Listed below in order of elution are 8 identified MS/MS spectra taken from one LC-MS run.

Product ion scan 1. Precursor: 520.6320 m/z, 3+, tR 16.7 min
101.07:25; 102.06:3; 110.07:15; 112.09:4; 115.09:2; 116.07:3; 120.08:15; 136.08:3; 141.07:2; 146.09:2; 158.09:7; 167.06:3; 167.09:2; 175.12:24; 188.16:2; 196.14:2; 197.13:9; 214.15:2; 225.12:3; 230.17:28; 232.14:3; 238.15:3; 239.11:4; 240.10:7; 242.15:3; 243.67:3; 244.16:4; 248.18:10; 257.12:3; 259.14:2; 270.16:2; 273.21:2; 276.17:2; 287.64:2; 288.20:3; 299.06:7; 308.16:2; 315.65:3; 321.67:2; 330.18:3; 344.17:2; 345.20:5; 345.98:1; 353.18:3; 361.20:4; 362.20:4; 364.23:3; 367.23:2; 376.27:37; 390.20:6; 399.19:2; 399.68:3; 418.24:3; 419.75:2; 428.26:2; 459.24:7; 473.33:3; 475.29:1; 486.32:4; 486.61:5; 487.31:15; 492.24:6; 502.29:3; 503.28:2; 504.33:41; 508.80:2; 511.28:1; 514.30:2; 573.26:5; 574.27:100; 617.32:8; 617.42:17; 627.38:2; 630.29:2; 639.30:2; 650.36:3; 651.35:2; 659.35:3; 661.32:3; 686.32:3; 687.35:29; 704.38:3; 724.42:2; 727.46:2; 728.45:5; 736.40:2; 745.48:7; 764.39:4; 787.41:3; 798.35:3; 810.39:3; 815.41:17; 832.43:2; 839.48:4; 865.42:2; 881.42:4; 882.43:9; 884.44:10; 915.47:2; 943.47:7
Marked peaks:
ion	m/z
y1	376.27
y2	504.33
y3	617.42
y4	745.48
b1	345.20
b2	459.24
b3	574.27
b4	687.35
b5	815.41
b6	943.47
y2-H2O	486.32
y2-NH3	487.31
y2-NH3++	244.16
y4-H2O	727.46
y4-NH3	728.45
a4	659.35
a5	787.41
a6	915.47
internal IQ-CO	214.15
internal IQ	242.15
internal QQ	257.12
Imm-Q	101.07
intact tag	230.17
Hits: {"[+229.1629]-DNDIQQLQK[+229.1629]": "99%"}
Share of listed intensity explained: 55%
Taxon: Gallus gallus
Measured neutral mass: 1558.874 Da

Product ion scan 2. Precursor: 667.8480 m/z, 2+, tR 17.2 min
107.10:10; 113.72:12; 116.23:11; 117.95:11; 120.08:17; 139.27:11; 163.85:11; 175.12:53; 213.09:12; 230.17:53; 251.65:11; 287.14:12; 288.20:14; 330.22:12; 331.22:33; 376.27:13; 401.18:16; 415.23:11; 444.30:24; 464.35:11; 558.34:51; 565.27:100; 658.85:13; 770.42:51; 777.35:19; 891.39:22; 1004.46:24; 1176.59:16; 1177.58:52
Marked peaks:
ion	m/z
y1	175.12
y4	565.27
y6	777.35
y7	891.39
y8	1004.46
b1	331.22
b2	444.30
b3	558.34
b5	770.42
y2-NH3	287.14
y3-NH3	401.18
parent-H2O++	658.85
internal PD	213.09
Imm-F	120.08
intact tag	230.17
Hits: {"[+229.1629]-TLNPDFNER": "99%"}
Share of listed intensity explained: 71%
Taxon: Gallus gallus
Measured neutral mass: 1333.681 Da

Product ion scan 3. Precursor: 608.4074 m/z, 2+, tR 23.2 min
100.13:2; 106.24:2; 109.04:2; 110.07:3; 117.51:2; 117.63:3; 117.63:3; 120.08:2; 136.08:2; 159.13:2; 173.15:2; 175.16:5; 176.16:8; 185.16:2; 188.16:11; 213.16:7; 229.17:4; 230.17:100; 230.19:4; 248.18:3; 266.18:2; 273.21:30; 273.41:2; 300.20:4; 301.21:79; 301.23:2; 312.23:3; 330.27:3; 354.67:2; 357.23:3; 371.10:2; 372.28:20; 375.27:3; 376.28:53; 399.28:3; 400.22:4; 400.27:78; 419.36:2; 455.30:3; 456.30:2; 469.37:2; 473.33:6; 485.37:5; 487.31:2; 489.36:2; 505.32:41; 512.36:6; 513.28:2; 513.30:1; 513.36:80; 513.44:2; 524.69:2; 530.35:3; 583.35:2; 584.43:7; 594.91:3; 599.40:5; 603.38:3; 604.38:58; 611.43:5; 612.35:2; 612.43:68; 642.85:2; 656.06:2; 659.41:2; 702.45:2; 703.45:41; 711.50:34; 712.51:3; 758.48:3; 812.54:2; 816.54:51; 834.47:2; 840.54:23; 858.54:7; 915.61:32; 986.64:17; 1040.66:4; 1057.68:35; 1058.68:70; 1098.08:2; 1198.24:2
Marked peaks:
ion	m/z
y1	376.28
y2	505.32
y3	604.38
y4	703.45
y5	816.54
y6	915.61
b1	301.21
b2	400.27
b3	513.36
b4	612.43
b5	711.50
b6	840.54
y2-H2O	487.31
a1	273.21
a2	372.28
a3	485.37
a4	584.43
parent-H2O++	599.40
internal VL-CO	185.16
internal VL	213.16
internal VLV	312.23
intact tag	230.17
Hits: {"[+229.1629]-AVLVVEK[+229.1629]": "99%"}
Share of listed intensity explained: 74%
Measured neutral mass: 1214.800 Da

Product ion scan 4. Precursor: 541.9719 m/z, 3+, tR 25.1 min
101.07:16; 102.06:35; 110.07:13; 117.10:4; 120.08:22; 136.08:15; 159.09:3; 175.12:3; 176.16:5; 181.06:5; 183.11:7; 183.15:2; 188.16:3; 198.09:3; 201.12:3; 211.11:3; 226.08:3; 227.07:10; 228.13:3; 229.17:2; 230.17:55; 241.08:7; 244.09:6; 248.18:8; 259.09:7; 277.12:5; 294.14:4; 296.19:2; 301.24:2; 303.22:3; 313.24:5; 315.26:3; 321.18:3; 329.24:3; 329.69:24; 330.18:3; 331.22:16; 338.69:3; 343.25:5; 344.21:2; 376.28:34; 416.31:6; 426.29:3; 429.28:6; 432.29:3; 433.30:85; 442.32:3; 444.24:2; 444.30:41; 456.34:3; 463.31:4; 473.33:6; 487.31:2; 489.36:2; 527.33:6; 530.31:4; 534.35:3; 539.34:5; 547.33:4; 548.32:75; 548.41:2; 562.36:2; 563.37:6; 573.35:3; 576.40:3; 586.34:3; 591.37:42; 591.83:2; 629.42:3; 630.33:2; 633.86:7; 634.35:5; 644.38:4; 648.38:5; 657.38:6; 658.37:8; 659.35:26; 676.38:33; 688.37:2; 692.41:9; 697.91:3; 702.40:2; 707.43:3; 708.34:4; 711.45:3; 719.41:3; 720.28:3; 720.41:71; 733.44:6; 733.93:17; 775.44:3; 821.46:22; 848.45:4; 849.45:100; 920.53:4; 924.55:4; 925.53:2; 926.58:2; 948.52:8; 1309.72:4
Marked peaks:
ion	m/z
y1	376.28
y2	433.30
y3	548.32
y4	676.38
y4++	338.69
y5	775.44
b1	331.22
b2	444.30
b3	591.37
b4	720.41
b5	849.45
b6	948.52
y3-H2O	530.31
y4-H2O	658.37
y4-NH3	659.35
y4-H2O++	329.69
y4-NH3++	330.18
y6-NH3++	444.24
b2-H2O	426.29
b4-H2O	702.40
a1	303.22
a2	416.31
a3	563.37
a4	692.41
a5	821.46
a6	920.53
internal VQ	228.13
internal EE-H2O	241.08
internal QD	244.09
internal EE	259.09
internal FE	277.12
Imm-Q	101.07
Imm-E	102.06
Imm-F	120.08
intact tag	230.17
Hits: {"[+229.1629]-TIFEEVQDGK[+229.1629]": "99%"}
Share of listed intensity explained: 74%
Taxon: Gallus gallus
Measured neutral mass: 1622.894 Da

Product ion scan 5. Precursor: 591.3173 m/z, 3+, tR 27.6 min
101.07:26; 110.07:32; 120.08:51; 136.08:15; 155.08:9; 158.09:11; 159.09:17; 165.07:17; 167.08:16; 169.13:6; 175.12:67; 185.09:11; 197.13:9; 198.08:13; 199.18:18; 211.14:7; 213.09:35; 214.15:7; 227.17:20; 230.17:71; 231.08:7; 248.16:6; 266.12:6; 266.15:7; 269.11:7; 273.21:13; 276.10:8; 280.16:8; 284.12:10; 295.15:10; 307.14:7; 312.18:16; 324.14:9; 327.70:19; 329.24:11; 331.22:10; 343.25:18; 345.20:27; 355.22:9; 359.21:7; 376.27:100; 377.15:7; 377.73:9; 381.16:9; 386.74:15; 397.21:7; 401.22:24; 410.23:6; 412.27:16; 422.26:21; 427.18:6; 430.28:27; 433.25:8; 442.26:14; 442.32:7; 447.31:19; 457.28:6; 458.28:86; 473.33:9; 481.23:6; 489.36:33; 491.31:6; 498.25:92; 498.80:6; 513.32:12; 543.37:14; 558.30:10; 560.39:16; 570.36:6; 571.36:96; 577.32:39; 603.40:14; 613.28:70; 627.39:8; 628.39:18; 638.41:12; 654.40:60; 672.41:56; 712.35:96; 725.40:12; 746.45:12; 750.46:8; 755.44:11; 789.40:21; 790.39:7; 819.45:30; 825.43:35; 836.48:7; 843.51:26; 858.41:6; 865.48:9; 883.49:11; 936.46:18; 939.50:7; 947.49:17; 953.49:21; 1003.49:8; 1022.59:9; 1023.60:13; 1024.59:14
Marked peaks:
ion	m/z
y1	175.12
y2	312.18
y3	498.25
y4	613.28
y4++	307.14
y5	712.35
y6	825.43
y7	953.49
b1	345.20
b2	458.28
b3	571.36
b4	672.41
b5	819.45
y1-NH3	158.09
y2-NH3	295.15
y3-NH3	481.23
b4-H2O	654.40
a2	430.28
a3	543.37
internal LL-CO	199.18
internal LL	227.17
internal M[+15.9949]Q	276.10
internal WH	324.14
internal TM[+15.9949]Q	377.15
Imm-Q	101.07
Imm-H	110.07
Imm-W	159.09
intact tag	230.17
Hits: {"[+229.1629]-DLLTM[+15.9949]QLVDWHR": "99%"}
Share of listed intensity explained: 51%
Taxon: Gallus gallus
Measured neutral mass: 1770.930 Da

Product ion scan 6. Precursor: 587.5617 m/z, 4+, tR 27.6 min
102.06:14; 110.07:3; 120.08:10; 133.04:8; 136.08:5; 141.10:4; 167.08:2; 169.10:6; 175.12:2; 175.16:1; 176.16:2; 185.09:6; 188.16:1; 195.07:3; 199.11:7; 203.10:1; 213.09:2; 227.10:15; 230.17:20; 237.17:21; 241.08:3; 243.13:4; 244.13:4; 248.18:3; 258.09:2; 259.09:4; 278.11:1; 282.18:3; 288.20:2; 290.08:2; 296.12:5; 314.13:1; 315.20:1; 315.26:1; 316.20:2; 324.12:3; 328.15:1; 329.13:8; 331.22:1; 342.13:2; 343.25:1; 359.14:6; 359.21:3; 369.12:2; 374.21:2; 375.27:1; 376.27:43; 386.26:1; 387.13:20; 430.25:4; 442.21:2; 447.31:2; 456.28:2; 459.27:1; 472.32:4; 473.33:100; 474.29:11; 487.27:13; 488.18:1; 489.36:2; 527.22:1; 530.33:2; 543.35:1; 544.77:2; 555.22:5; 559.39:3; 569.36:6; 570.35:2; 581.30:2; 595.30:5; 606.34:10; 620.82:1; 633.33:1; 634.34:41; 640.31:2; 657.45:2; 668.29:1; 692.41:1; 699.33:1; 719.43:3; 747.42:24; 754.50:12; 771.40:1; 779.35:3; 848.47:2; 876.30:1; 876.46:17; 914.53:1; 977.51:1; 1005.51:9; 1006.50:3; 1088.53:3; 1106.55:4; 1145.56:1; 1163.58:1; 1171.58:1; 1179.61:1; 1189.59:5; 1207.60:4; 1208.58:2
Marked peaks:
ion	m/z
y1	376.27
y2	473.33
y2++	237.17
y4	657.45
y5	754.50
y6	914.53
b1	359.21
b2	430.25
b3	487.27
b4	634.34
b5	747.42
b6	876.46
b7	1005.51
b8	1106.55
b9	1207.60
b9-H2O	1189.59
a1	331.22
a3	459.27
a4	606.34
a6	848.47
a7	977.51
a9	1179.61
internal PA-CO	141.10
internal PA	169.10
internal TT-H2O	185.09
internal TP	199.11
internal TT	203.10
internal PE	227.10
internal EE-H2O	241.08
internal LE	243.13
internal C[+57.0215]P	258.09
internal EE	259.09
internal PAL	282.18
internal EC[+57.0215]	290.08
internal TPE	328.15
internal C[+57.0215]PA	329.13
internal PEC[+57.0215]-H2O	369.12
internal PEC[+57.0215]	387.13
internal C[+57.0215]PAL	442.21
internal TPEC[+57.0215]	488.18
internal PEC[+57.0215]PA	555.22
Imm-E	102.06
Imm-F	120.08
Imm-C(cam)	133.04
intact tag	230.17
Hits: {"[+229.1629]-EAGFLEETTPEC[+57.0215]PALPK[+229.1629]": "99%"}
Share of listed intensity explained: 78%
Taxon: Gallus gallus
Measured neutral mass: 2346.218 Da

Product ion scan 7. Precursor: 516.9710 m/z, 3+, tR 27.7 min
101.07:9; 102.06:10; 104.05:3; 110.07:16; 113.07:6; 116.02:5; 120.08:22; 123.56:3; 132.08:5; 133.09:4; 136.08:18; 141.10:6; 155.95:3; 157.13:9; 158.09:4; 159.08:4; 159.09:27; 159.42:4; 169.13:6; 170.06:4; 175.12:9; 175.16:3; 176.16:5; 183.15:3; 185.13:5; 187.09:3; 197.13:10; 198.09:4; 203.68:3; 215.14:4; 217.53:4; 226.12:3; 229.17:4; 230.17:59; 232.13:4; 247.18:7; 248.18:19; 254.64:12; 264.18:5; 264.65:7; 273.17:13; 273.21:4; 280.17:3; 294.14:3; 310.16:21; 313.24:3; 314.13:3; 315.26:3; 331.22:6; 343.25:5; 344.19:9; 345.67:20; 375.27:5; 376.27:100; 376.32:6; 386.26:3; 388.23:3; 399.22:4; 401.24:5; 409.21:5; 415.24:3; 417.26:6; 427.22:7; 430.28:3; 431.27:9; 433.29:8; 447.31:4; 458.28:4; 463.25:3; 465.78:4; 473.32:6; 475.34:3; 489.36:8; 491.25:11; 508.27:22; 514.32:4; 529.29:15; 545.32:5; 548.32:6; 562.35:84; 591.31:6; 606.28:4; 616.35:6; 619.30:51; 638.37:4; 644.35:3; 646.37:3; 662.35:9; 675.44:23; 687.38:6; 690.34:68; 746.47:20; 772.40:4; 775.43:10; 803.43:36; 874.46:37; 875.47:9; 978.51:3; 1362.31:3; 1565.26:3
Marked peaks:
ion	m/z
y1	376.27
y2	562.35
y3	675.44
y4	746.47
y5++	430.28
b1	331.22
b2	491.25
b3	619.30
b4	690.34
b5	803.43
b6	874.46
y2-NH3++	273.17
a2	463.25
a3	591.31
a4	662.35
a5	775.43
internal AL-CO	157.13
internal AL	185.13
Imm-Q	101.07
Imm-W	159.09
intact tag	230.17
Hits: {"[+229.1629]-TC[+57.0215]QALALWK[+229.1629]": "99%"}
Share of listed intensity explained: 54%
Taxon: Gallus gallus
Measured neutral mass: 1547.891 Da

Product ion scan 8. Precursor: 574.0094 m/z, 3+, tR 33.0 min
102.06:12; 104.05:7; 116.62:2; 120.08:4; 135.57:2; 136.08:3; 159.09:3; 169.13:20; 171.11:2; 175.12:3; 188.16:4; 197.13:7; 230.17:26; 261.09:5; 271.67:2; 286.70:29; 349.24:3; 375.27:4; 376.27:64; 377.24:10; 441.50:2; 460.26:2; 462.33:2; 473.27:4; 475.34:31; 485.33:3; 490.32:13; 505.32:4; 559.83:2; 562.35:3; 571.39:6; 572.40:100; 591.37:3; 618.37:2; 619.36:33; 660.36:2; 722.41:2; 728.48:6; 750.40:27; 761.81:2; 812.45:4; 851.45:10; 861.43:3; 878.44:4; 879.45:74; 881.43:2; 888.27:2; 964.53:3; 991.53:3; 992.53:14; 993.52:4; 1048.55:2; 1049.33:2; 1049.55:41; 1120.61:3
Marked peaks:
ion	m/z
y1	376.27
y2	475.34
y3	572.40
y3++	286.70
y5	728.48
b1	377.24
b2	490.32
b3	619.36
b4	750.40
b5	879.45
b6	992.53
b7	1049.55
b5-H2O	861.43
a1	349.24
a2	462.33
a3	591.37
a4	722.41
a5	851.45
a6	964.53
internal VP-CO	169.13
internal LG	171.11
internal VP	197.13
internal EM	261.09
Imm-E	102.06
Imm-M	104.05
Imm-F	120.08
intact tag	230.17
Hits: {"[+229.1629]-FIEMELGVPVK[+229.1629]": "99%"}
Share of listed intensity explained: 87%
Taxon: Gallus gallus
Measured neutral mass: 1719.006 Da

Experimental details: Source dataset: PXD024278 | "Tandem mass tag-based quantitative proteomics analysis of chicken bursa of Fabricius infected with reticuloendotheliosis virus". Sample organism: Gallus gallus. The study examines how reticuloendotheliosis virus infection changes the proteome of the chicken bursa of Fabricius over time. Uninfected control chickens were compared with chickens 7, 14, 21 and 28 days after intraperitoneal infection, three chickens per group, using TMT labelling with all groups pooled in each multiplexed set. The sample: strain: specific-pathogen-free chicken; material: bursa of Fabricius; fraction: 5. Protease for the digest: trypsin. Instrument: Q Exactive Plus, HCD.